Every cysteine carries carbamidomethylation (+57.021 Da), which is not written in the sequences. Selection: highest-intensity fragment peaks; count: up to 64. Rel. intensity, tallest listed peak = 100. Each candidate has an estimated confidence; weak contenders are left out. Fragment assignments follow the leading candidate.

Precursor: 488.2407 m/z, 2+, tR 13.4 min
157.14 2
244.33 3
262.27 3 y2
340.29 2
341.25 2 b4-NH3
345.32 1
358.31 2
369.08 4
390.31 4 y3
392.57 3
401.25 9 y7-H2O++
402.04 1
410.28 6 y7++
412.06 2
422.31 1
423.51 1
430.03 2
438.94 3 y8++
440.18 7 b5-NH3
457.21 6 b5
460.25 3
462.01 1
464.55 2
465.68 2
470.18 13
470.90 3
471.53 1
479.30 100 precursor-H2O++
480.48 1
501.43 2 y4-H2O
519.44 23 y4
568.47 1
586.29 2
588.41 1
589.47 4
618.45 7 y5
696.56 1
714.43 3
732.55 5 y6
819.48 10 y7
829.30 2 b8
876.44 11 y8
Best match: VGSNVEQDK - 99%
PTMs: none
Calculated mass: 974.4669 Da
Explained intensity: 76%
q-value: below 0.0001

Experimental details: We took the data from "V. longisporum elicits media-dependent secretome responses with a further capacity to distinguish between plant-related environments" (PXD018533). The sample derives from Verticillium longisporum. Conditions of this sample: strain: Vl43; material: culture supernatant (exoproteome); medium: simulated xylem medium; time: 4 days in test medium after 4 days pre-culture. The peptides result from digestion with trypsin. MS/MS on LTQ Orbitrap Velos, fragmentation by CID. Fragments were measured at unit resolution, so match them within 0.5 m/z.